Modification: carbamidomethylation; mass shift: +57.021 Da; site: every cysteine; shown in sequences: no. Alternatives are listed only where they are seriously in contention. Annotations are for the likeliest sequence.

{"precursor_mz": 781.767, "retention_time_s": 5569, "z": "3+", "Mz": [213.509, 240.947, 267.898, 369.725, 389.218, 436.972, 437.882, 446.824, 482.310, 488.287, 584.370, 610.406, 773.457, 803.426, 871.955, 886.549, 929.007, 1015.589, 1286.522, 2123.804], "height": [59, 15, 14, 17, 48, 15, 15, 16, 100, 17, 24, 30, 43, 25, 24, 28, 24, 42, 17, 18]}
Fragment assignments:
y4: 482.310
y5 +K: 610.406
y6 +Y: 773.457
y7 +L: 886.549
y8 +E: 1015.589
y13++: 803.426
y14++ +H: 871.955
b3 +FAK[Acetyl]: 389.218
b4 +V: 488.287
b6++ +LH: 369.725
Candidates, best first:
1. FAK[Acetyl]VLHGEQYLELYKPLPR (99%)
Formula: C112H171N27O28; Theoretical neutral mass: 2342.2787 Da; Share of listed intensity explained: 63%; Bond coverage: 9 of 18; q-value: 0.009; Protein match: Peroxisomal multifunctional enzyme type 2 (HSD17B4, P51659); Species: Homo sapiens; Order taken from the database: F1-K3, G7-L11, P16-R19

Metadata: The origin of the sample is Homo sapiens. Experimental condition: strain: HepG2; material: cells; health: hepatoblastoma; genotype: wild type; extract: lysine acetylation peptide enrichment (pan anti-Kac). The digesting enzyme was trypsin. Fragmentation by HCD; spectra measured on Q Exactive HF.